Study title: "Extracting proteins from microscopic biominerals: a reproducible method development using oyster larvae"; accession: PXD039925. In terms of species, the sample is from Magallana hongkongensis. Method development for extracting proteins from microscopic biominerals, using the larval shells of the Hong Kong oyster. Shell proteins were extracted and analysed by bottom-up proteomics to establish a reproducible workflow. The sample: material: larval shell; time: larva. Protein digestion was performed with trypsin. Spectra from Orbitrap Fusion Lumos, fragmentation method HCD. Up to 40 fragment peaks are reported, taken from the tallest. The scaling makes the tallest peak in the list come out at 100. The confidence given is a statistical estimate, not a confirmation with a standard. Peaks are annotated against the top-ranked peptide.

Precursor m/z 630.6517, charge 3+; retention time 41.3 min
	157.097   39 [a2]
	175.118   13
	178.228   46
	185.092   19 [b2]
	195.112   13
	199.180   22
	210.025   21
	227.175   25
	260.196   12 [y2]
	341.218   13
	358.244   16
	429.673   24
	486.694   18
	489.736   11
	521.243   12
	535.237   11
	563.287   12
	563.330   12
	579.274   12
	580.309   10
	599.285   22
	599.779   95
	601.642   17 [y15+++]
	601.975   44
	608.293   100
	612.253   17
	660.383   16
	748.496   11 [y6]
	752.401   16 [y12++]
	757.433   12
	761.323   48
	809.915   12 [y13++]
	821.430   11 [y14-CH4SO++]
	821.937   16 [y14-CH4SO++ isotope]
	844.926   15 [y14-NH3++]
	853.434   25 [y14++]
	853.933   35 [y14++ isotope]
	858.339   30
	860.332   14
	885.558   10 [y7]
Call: SPSDTM[Oxidation]QNQHYVLLLK 90%
Modified residues: oxidation on M6 | Chemical formula: C82H132N22O27S | Theoretical neutral mass: 1888.9353 Da | Error: -1.1 ppm | Cleavages seen: 7 of 15 | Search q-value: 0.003 | Precursor neutral mass: 1888.933 Da